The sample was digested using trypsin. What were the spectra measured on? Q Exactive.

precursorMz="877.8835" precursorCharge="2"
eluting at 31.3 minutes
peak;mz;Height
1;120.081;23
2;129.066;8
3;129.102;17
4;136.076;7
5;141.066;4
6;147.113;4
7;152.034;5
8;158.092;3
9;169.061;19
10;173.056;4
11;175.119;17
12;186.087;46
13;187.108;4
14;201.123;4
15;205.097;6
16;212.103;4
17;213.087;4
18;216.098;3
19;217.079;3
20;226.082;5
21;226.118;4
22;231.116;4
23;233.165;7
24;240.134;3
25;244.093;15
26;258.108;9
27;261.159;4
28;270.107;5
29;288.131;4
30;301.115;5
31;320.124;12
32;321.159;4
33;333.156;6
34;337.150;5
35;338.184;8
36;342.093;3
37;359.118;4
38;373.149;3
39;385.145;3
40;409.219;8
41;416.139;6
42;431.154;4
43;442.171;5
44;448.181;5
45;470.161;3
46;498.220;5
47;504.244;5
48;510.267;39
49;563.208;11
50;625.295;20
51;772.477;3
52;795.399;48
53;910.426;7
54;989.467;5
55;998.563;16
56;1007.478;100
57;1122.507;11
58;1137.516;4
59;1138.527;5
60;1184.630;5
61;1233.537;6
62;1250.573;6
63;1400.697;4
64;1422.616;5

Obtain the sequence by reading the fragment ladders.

Precursor m/z 877.8835 at 2+ works out to 1753.752 Da neutral mass.

y ladder from the C-terminus, baseline water + proton = 19.018:
y1 175.119: +156.101 = R
y2 338.184: +163.065 = Y
y3 409.219: +71.035 = A
y4 510.267: +101.048 = T
y5 625.295: +115.028 = D
y7 795.399: +170.104 = maybe A + V, or G + L/I; order not shown
y8 910.426: +115.027 = D
y9 1007.478: +97.052 = P
y10 1122.507: +115.029 = D
y11 1250.573: +128.066 = Q
y13 1422.616: +172.043 = maybe D + G; order not shown
Mass difference, last y ion to MH+: 332.14 = unidentified residues

b ions read from the N-terminal end; the starting point is a proton (1.007):
b2 186.087: +185.080 = maybe A + N, or G + Q; order not shown
b3 333.156: +147.069 = F

Partial sequence: [185.080 Da]F[172.043 Da]QDPD[170.104 Da]DTAYR.

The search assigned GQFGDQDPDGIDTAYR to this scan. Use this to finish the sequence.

185.080 Da is GQ, whose residues add up to 185.080.
172.043 Da is GD, whose residues add up to 172.048.
170.104 Da is GI, whose residues add up to 170.106.
The whole peptide comes to 1753.754 Da, against 1753.752 measured.

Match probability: 0.99
Peaks accounted for: F immonium at 120.081, Y immonium at 136.076, a2 at 158.092, b2-NH3 at 169.061, int(GD) at 173.056, y1 at 175.119, b2 at 186.087, int(FG) at 205.097, int(DP) at 213.087, int(DQ-CO) at 216.098, int(DQ) at 244.093, int(PDG) at 270.107, int(GDQ) at 301.115, int(FGD) at 320.124, y2-NH3 at 321.159, b3 at 333.156, y2 at 338.184, int(DQD) at 359.118, b4-NH3 at 373.149, y3 at 409.219, int(GDQD) at 416.139, int(QFGD) at 448.181, int(PDGID) at 498.220, y9^2 at 504.244, y4 at 510.267, y5 at 625.295, y7 at 795.399, y8 at 910.426, y9-H2O at 989.467, y9 at 1007.478, y10 at 1122.507, y11-NH3 at 1233.537, y11 at 1250.573, y13 at 1422.616